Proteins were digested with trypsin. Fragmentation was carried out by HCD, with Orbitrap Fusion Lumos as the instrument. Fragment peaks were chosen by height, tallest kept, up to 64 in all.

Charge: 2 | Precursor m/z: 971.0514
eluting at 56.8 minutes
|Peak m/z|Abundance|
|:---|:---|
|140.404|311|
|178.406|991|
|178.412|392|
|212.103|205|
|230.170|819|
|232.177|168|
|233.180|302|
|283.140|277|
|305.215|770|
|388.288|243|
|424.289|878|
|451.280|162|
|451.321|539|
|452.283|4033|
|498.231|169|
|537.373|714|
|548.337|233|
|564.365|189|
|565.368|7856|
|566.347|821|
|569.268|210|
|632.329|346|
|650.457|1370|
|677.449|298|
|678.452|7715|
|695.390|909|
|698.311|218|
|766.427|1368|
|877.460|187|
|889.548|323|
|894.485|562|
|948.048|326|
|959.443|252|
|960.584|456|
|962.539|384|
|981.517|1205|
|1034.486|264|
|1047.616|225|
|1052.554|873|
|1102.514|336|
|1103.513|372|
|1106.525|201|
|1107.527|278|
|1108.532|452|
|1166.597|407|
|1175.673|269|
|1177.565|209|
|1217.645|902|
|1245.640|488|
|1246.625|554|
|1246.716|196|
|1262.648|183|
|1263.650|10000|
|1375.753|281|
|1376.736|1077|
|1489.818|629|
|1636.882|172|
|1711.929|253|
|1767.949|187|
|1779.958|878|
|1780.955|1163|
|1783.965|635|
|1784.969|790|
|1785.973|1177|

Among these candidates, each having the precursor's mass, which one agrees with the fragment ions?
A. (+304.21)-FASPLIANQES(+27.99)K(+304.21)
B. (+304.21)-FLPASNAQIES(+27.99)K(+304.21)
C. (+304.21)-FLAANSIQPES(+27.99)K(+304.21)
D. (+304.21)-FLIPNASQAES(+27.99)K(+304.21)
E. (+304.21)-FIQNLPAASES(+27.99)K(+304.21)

(+304.21)-FLIPNASQAES(+27.99)K(+304.21), labeled D.

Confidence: 0.90
Fragment ions: 212.103 -> int(PN), 283.140 -> int(PNA), 305.215 -> whole tag, 424.289 -> a1, 451.321 -> y1, 452.283 -> b1, 498.231 -> int(PNASQ), 537.373 -> a2, 548.337 -> y2-H2O, 565.368 -> b2, 566.347 -> y2, 569.268 -> int(PNASQA), 632.329 -> y9++, 650.457 -> a3, 678.452 -> b3, 695.390 -> y3, 766.427 -> y4, 877.460 -> y5-NH3, 889.548 -> b5, 894.485 -> y5, 960.584 -> b6, 962.539 -> precursor-NH3++, 981.517 -> y6, 1047.616 -> b7, 1052.554 -> y7, 1166.597 -> y8, 1175.673 -> b8, 1245.640 -> y9-H2O, 1246.625 -> y9-NH3, 1246.716 -> b9, 1263.650 -> y9, 1375.753 -> b10, 1376.736 -> y10, 1489.818 -> y11